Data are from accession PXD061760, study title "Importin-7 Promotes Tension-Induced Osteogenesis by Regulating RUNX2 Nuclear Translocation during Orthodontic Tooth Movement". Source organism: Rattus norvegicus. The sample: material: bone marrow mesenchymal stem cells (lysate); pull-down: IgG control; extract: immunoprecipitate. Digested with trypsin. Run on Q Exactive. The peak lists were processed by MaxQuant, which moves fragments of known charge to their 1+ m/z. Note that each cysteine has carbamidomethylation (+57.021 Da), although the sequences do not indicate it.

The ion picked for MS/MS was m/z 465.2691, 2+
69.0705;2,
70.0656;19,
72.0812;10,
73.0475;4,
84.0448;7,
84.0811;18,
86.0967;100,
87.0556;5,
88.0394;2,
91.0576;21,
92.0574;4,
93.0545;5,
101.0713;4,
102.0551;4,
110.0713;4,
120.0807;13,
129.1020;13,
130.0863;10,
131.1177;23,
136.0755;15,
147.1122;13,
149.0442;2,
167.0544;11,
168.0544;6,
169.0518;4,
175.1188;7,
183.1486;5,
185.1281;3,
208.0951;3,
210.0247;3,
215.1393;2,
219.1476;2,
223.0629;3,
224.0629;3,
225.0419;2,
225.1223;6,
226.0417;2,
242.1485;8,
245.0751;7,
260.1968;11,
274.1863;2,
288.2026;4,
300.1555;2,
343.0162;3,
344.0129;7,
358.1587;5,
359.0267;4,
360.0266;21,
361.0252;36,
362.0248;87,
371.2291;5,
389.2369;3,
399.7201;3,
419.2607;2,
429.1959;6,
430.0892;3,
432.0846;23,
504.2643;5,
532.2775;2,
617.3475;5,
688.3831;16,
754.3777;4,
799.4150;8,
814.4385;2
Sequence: LQALDELK
Estimated probability: 99%
Mods: none | Precursor error: +0.8 ppm | Bond coverage: 6 of 7 | Source protein: Plectin (Plec, P30427) | Position in protein: 1675-1682 | Taxon: Rattus norvegicus | Stretches of unproven order: L1-Q2
Labelled peaks: {"immonium E-H2O": 84.0448, "immonium K-NH3": 84.0811, "immonium L/I": 86.0967, "immonium D": 88.0394, "immonium Q": 101.0713, "immonium E": 102.0551, "y1-H2O": 129.1020, "y1-NH3": 130.0863, "y1": 147.1122, "b2-NH3": 225.1223, "b2": 242.1485, "y2": 260.1968, "int ALD": 300.1555, "int LDE": 358.1587, "y3-H2O": 371.2291, "y3": 389.2369, "y7-H2O^2": 399.7201, "int ALDE": 429.1959, "y4": 504.2643, "y5": 617.3475, "y6": 688.3831, "y7-NH3": 799.4150}